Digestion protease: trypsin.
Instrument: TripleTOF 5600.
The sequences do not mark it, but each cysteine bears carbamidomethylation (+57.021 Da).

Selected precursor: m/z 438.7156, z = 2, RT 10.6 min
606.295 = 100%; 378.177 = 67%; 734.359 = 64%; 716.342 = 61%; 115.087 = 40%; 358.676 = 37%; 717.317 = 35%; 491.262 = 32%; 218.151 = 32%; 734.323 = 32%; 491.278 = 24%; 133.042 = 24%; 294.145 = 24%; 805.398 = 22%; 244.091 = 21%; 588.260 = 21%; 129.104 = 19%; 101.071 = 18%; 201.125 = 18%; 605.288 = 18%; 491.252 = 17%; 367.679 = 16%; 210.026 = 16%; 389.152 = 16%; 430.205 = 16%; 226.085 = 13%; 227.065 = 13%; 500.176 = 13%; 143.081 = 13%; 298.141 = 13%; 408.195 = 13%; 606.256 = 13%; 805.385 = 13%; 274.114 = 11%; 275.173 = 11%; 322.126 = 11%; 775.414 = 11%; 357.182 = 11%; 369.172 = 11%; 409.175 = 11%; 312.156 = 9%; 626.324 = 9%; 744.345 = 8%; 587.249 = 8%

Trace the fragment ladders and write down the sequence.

In neutral form, the 2+ precursor at m/z 438.7156 has a mass of 875.417 Da.

The y series goes from the C-terminus, and its starting value is water plus a proton (19.018):
y2 218.151: +199.133 = a gap that could be A + K
y3 378.177: +160.026 = C(+57.02)
y4 491.262: +113.085 = L/I
y5 606.295: +115.033 = D
y6 734.359: +128.064 = Q
y7 805.385: +71.026 = A
From the last y ion to the whole peptide (MH+): 71.04 = A

Result: AAQDLC(199.133 Da), incomplete where a mass is shown. L = Leu or Ile.

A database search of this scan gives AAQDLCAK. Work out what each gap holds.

The gap of 199.133 is AK, calculated 199.132.
The peptide's calculated mass is 875.417 Da.

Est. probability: 0.99
Fragment ions:
| m/z | ion |
|---|---|
| 218.151 | y2 |
| 378.177 | y3 |
| 491.262 | y4 |
| 606.295 | y5 |
| 734.359 | y6 |
| 367.679 | y6^2 |
| 805.385 | y7 |
| 143.081 | b2 |
| 201.125 | y2-NH3 |
| 716.342 | y6-H2O |
| 717.317 | y6-NH3 |
| 358.676 | y6-H2O^2 |
| 115.087 | a2 |
| 430.205 | precursor-NH3^2 |
| 244.091 | int. QD |
| 101.071 | imm Q |
| 133.042 | imm C(cam) |